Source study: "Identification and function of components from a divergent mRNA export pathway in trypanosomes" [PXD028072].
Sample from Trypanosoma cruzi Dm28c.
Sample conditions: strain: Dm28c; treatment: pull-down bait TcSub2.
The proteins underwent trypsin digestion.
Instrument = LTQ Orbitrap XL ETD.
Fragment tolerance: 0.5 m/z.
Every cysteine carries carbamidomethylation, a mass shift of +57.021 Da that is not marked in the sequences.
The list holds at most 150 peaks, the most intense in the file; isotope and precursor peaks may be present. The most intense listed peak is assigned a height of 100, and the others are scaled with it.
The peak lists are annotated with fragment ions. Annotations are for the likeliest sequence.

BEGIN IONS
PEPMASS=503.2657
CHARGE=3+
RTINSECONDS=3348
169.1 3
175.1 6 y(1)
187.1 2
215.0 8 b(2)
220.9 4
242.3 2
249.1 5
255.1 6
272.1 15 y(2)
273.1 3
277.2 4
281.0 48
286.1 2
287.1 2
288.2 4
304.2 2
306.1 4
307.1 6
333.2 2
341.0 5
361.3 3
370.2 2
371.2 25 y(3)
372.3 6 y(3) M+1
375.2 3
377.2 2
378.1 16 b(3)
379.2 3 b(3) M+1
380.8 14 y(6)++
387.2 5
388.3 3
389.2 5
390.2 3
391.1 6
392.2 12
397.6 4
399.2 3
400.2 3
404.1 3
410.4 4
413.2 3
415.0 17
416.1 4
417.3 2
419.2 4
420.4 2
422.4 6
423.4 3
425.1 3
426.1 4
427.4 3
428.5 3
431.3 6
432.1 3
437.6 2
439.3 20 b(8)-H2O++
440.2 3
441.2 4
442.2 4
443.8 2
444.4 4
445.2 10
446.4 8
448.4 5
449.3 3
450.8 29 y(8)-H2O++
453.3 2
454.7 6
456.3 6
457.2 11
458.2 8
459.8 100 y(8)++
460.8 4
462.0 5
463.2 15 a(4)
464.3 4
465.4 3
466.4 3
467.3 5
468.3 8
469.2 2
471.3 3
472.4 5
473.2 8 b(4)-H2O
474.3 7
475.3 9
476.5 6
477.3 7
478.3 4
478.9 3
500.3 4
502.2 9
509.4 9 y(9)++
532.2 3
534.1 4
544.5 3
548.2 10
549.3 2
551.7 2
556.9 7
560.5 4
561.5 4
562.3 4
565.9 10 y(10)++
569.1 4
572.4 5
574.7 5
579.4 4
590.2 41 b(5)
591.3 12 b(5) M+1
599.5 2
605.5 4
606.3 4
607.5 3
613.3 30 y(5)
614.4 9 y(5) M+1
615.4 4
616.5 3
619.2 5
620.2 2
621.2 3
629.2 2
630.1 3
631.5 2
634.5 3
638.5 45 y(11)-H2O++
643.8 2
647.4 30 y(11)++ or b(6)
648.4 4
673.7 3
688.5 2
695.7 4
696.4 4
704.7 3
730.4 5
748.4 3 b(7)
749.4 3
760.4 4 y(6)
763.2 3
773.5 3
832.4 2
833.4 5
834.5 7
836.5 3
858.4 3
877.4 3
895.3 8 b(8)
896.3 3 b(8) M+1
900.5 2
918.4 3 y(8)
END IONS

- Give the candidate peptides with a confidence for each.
  VDYIVGTM(ox)IEVPR - 99%

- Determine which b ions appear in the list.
  b2, b3, b5, b7 and b8.

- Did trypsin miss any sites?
  The peptide contains none.

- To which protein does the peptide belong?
  pyruvate, phosphate dikinase (TCDM_00696, V5BBD4), residues 761 to 773.